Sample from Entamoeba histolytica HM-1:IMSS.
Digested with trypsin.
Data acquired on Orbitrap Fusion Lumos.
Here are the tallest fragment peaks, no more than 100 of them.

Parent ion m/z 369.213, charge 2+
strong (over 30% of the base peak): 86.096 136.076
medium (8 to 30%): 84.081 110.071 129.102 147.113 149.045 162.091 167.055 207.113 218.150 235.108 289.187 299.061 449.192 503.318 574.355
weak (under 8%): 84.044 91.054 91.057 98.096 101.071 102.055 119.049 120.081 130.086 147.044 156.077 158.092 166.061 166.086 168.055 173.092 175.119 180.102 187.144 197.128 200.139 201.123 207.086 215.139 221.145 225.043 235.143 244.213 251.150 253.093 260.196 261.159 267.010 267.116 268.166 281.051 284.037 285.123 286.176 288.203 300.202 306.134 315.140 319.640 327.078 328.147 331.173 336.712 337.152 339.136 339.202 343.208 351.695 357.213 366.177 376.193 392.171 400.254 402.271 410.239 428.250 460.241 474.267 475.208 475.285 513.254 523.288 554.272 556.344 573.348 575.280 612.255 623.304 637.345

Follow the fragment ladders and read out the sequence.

Precursor neutral mass is 736.411 Da (m/z 369.213, charge state 2+).

y series read C-terminus first; origin at water plus a proton (19.018):
y1 147.113: +128.095 = K
y2 218.150: +71.037 = A
y3 289.187: +71.037 = A
y4 402.271: +113.084 = L/I
y5 503.318: +101.047 = T
y6 574.355: +71.037 = A
What remains between the final y ion and the whole peptide (MH+)? 163.06 = Y

Matched to YATLAAK, 736.412 Da calc. The ladders do not distinguish L from I.

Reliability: high, 99%
Peak identities: 84.081 [imm K-NH3] | 86.096 [imm L/I] | 129.102 [y1-H2O] | 130.086 [y1-NH3] | 136.076 [imm Y] | 147.113 [y1] | 173.092 [internal AT] | 187.144 [internal TL-CO] | 197.128 [internal TL-H2O] | 200.139 [y2-H2O] | 201.123 [y2-NH3] | 207.113 [a2] | 215.139 [internal TL] | 218.150 [y2] | 235.108 [b2] | 268.166 [internal ATL-H2O] | 286.176 [internal ATL] | 289.187 [y3] | 357.213 [internal ATLA] | 402.271 [y4] | 503.318 [y5] | 556.344 [y6-H2O] | 574.355 [y6]